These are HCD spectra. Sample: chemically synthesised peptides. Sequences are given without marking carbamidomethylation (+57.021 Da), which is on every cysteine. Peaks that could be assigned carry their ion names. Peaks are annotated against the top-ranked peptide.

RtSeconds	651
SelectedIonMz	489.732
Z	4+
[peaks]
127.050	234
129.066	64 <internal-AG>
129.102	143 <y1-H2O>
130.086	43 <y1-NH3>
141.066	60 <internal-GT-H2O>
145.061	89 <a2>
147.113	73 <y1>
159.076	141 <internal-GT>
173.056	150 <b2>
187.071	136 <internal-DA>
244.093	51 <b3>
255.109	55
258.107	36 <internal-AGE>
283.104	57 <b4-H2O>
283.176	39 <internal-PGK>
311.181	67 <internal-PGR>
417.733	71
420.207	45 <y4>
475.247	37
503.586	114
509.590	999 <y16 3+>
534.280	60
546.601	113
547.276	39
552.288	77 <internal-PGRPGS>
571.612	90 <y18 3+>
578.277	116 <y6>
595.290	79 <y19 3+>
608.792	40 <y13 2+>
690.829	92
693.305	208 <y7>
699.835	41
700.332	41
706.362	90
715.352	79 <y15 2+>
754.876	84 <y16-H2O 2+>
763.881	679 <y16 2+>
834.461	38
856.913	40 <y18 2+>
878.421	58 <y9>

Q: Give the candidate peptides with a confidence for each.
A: GDAGEPGRPGSPGKDGTSGEK
Confidence: 99%

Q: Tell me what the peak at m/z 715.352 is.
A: The identity of the m/z 715.352 peak is y15 2+: the last 15 residues (GRPGSPGKDGTSGEK), charge 2+.

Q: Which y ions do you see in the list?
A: y1, y4, y6, y7, y9, y13, y15, y16, y18 and y19.

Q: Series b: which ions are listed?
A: b2 and b3.

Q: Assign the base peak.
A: The ion y16 3+ gives the peak at m/z 509.590; it corresponds to the last 16 residues (PGRPGSPGKDGTSGEK), charge 3+.